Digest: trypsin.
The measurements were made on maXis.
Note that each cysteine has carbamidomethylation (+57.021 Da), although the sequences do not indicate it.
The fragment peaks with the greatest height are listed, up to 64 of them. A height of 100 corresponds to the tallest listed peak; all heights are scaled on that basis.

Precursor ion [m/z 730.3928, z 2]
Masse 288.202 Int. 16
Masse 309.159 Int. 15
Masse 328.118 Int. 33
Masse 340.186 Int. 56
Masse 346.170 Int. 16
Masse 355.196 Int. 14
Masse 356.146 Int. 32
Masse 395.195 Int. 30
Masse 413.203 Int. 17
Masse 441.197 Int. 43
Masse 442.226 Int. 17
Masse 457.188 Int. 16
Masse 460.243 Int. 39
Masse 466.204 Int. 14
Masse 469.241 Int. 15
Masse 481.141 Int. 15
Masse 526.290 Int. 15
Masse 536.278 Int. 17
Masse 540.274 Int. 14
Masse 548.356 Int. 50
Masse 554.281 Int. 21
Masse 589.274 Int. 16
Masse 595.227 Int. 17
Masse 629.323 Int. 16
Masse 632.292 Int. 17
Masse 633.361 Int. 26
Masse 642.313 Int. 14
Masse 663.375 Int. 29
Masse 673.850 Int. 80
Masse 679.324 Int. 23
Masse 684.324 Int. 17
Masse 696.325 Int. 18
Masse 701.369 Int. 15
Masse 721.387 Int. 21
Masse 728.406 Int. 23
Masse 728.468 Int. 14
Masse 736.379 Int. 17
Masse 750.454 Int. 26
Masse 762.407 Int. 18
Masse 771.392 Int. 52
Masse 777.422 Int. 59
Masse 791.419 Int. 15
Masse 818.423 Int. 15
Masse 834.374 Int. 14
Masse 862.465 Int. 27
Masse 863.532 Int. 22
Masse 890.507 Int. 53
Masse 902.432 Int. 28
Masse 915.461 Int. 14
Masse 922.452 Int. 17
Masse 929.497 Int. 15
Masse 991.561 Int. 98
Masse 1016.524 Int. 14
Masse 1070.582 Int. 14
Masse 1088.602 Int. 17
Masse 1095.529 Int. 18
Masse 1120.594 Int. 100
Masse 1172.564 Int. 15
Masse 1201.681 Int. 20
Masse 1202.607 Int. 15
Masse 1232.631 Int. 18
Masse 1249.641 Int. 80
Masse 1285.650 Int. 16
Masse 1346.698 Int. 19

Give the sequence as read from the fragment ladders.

The neutral mass is 1458.771 Da for the 2+ precursor at m/z 730.3928.

Beginning at water plus a proton (19.018), read the y ions from the C-terminus:
y2 288.202: +269.184 = maybe L/I + R; order not shown
y4 548.356: +260.154 = maybe F + L/I; order not shown
y5 663.375: +115.019 = D
y6 777.422: +114.047 = N
y7 890.507: +113.085 = L/I
y8 991.561: +101.054 = T
y9 1120.594: +129.033 = E
y10 1249.641: +129.047 = E
y11 1346.698: +97.057 = P
Difference between MH+ and the last y ion: 113.08 = L/I

b series | from N-terminus | start H+ (1.007):
b ion 340.186: +339.179 = residues not identified by this step
b ion 1172.564: +832.378 = residues not identified by this step
b ion 1285.650: +113.086 = L/I
Mass difference, last b ion to MH+ minus H2O: 156.12 = R

Result: LPEETLND{260.154}LR, incomplete where a mass is shown. Read L as L or I.

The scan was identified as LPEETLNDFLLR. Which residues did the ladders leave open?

The gap of 260.154 is FL, calculated 260.152.
The whole peptide comes to 1458.772 Da, against 1458.771 measured.

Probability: 99%
Fragment annotation:
y(2): 288.20
b(3): 340.19
internal PEE: 356.15
y(4): 548.36
y(5): 663.38
y(11)^2: 673.85
precursor-18^2: 721.39
y(6): 777.42
y(7): 890.51
y(8): 991.56
y(9): 1120.59
b(10): 1172.56
y(10)-17: 1232.63
y(10): 1249.64
b(11): 1285.65
y(11): 1346.70